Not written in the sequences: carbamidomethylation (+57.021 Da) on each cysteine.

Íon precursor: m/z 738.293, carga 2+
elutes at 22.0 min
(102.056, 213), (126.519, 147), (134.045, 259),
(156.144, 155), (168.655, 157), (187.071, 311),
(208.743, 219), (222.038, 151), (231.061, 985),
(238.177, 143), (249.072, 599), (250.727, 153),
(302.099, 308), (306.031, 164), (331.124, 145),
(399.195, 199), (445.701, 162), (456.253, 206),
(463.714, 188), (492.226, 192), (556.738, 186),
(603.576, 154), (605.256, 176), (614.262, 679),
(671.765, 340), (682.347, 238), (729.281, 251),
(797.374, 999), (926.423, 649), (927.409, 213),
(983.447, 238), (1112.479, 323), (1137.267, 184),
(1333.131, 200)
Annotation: {"y1+ +D": 134.045, "y2+ +D": 249.072, "b3+ +[+42.0106]-KRE": 456.253, "b5+ +PE": 682.347, "b6+ +D": 797.374, "b6++": 399.195, "b7+ +E": 926.423, "b7++": 463.714, "b8+ +G": 983.447, "b8++": 492.226, "b9+ +E": 1112.479, "b9++": 556.738, "b10++ +D": 614.262, "b11++ +D": 671.765, "y2-H2O+": 231.061, "b10-H2O++": 605.256, "precursor-H2O++": 729.281, "EG internal": 187.071, "DEG internal": 302.099, "imm. E": 102.056}
ID: [+42.0106]-KREPEDEGEDDD - 85%
Molecular formula: C57H86N16O30
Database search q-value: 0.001
Source protein: Acidic leucine-rich nuclear phosphoprotein 32 family member A (ANP32A, P39687)
Residues: 238-249
Organism: Homo sapiens
Observed mass: 1474.571 Da
Order taken from the database: K1-E3, P4-E5

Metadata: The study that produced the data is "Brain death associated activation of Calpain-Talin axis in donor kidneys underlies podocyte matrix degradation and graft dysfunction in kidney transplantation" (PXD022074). The sample analysed here came from Homo sapiens. Conditions of this sample: run type: fraction series; material: kidney cortex biopsy, pooled; fraction: gel slice 17. The proteins were cleaved with trypsin. Acquisition instrument: Q Exactive HF.